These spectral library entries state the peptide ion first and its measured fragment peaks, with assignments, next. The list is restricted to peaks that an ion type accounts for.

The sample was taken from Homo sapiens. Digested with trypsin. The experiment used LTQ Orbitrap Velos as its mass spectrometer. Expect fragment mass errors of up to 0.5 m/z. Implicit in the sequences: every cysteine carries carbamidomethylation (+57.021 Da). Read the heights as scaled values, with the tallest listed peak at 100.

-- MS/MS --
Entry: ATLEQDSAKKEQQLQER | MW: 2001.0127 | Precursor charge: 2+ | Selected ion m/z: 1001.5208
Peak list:
- 415.3[9] "b4"
- 545.2[10] "y4"
- 640.2[17] "b6-18"
- 655.3[7] "y5-18"
- 658.1[8] "b6"
- 663.7[8] "y11-18^2+"
- 673.2[35] "y5"
- 727.4[6] "b7-18"
- 730.7[9] "y12^2+"
- 784.4[15] "y6-17"
- 794.6[27] "y13^2+"
- 801.4[43] "y6"
- 858.8[8] "y14^2+"
- 912.5[8] "y7-18"
- 915.2[8] "y15^2+"
- 930.4[53] "y7"
- 931.5[13] "y7 iso1"
- 944.4[8] "b9"
- 992.6[32] "precursor-18^2+"
- 1058.4[66] "y8"
- 1059.4[27] "y8 iso1"
- 1072.5[18] "b10"
- 1183.4[9] "b11-18"
- 1186.6[30] "y9"
- 1187.6[15] "y9 iso1"
- 1201.3[19] "b11"
- 1257.6[19] "y10"
- 1258.8[11] "y10 iso1"
- 1312.4[7] "b12-17"
- 1327.6[10] "y11-17"
- 1328.7[7] "y11-17 iso1"
- 1344.6[100] "y11"
- 1345.5[40] "y11 iso1"
- 1457.4[7] "b13"
- 1459.5[19] "y12"
- 1460.5[7] "y12 iso1"
- 1570.6[17] "b14"
- 1587.7[8] "y13"
- 1810.6[7] "b16-17"
- 1827.7[14] "b16"
- 1828.6[11] "b16 iso1"
How sure: confident, 99%